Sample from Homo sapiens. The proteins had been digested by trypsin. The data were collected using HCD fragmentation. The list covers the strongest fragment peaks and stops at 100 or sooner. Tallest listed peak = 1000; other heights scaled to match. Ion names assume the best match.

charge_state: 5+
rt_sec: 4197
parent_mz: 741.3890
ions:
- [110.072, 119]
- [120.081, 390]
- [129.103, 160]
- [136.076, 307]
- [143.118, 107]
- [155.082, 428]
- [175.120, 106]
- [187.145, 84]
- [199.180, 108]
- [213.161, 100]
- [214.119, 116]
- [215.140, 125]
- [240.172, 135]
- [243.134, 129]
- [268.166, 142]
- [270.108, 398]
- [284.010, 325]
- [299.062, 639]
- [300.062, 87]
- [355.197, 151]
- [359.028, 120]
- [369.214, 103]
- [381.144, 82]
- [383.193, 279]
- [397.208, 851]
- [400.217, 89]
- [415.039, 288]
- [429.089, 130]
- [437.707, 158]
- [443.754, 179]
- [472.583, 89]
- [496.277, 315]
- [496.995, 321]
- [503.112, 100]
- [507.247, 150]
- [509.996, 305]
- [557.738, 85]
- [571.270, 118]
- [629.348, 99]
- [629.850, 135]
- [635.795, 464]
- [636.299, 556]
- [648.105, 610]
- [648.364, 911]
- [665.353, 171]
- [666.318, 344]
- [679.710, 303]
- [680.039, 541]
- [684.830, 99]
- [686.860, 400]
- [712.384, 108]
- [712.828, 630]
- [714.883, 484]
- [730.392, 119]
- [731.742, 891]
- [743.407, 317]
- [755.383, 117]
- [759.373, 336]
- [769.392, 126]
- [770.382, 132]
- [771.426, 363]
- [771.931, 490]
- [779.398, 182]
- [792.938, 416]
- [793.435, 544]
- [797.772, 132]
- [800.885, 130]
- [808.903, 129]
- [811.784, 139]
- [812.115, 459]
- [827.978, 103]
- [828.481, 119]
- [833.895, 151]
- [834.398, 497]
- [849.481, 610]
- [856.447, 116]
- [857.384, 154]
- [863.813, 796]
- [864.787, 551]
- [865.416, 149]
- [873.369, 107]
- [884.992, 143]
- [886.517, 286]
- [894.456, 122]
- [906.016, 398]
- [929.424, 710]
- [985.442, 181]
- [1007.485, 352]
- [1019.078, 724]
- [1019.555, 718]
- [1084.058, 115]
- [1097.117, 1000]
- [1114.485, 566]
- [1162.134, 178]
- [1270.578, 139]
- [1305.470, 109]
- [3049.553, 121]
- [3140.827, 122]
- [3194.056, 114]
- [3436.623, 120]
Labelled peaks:
175.120: y1
443.754: y7++
629.348: y10++
686.860: y11++
743.407: y12++
792.938: y13++
849.481: y14++
906.016: y15++
1097.117: y19++
731.742: y19+++
863.813: y23+++
215.140: b2
857.384: b8
985.442: b9
1114.485: b10
187.145: a2
268.166: int(PGL)
270.108: int(PGD)
383.193: int(PGDI)
397.208: int(EPGL)
496.277: int(PGDII)
110.072: H immonium
120.081: F immonium
629.850: y10++ iso1
793.435: y13++ iso1
Possible identities:
1. ITFHGEGDQEPGLEPGDIIIVLDQKDHAVFTRR 0.90
Modifications: none | Theoretical neutral mass: 3701.8802 Da | Taxon: Homo sapiens | Measured neutral mass: 3701.909 Da